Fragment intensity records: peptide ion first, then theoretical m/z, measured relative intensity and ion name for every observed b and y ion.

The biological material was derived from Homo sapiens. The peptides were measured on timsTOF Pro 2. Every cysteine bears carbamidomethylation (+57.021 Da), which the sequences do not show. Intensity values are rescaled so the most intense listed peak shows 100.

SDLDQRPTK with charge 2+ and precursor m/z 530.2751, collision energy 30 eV
501.314	48	y4
629.373	100	y5
715.337	57	b6
744.400	61	y6
857.484	90	y7
913.437	93	b8

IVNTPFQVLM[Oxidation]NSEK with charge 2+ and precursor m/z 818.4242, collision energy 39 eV
213.160	68	b2
327.203	100	b3
363.187	19	y3
428.250	72	b4
477.230	75	y4
624.266	64	y5
672.372	59	b6
737.350	100	y6
800.430	58	b7
836.418	76	y7
964.477	76	y8
1012.583	94	b9
1111.545	65	y9
1208.598	59	y10
1309.646	54	y11
1360.693	53	b12
1423.689	50	y12
1522.757	44	y13

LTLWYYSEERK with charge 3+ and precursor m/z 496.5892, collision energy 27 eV
561.299	52	y4
637.314	49	y9^2+
648.331	66	y5
687.838	100	y10^2+
811.394	75	y6
974.458	62	y7

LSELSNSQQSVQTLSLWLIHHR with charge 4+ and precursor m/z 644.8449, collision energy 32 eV
201.123	47	b2
312.178	29	y2
330.166	26	b3
431.246	44	y6^2+
443.250	37	b4
449.237	43	y3
530.282	20	b5
531.304	58	y8^2+
562.321	36	y4
587.846	40	y9^2+
638.370	53	y10^2+
644.325	30	b6
675.405	65	y5
702.399	100	y11^2+
751.933	50	y12^2+
795.449	28	y13^2+
859.416	24	b8
859.478	52	y14^2+
861.484	18	y6
923.508	25	y15^2+
967.024	33	y16^2+
974.568	47	y7
987.474	21	b9
1061.600	46	y8
1067.561	30	y18^2+
1174.684	30	y9
1301.633	36	b12
1502.859	17	y12

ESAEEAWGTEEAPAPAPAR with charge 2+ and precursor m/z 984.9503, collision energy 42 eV
343.209	38	y3
511.299	42	y5
546.204	31	b5
582.336	43	y6
617.241	43	b6
679.389	100	y7
750.426	38	y8
803.321	21	b7
860.342	22	b8
879.468	55	y9
961.390	15	b9
1008.511	7	y10
1090.432	30	b10
1109.559	27	y11
1166.580	55	y12
1219.475	29	b11
1290.512	28	b12
1352.659	22	y13
1387.565	23	b13
1458.602	19	b14
1552.739	32	y15
1626.692	23	b16

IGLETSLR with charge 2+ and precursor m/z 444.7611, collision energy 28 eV
375.235	31	y3
413.239	19	b4
476.283	39	y4
514.287	21	b5
605.325	56	y5
718.409	49	y6
775.431	100	y7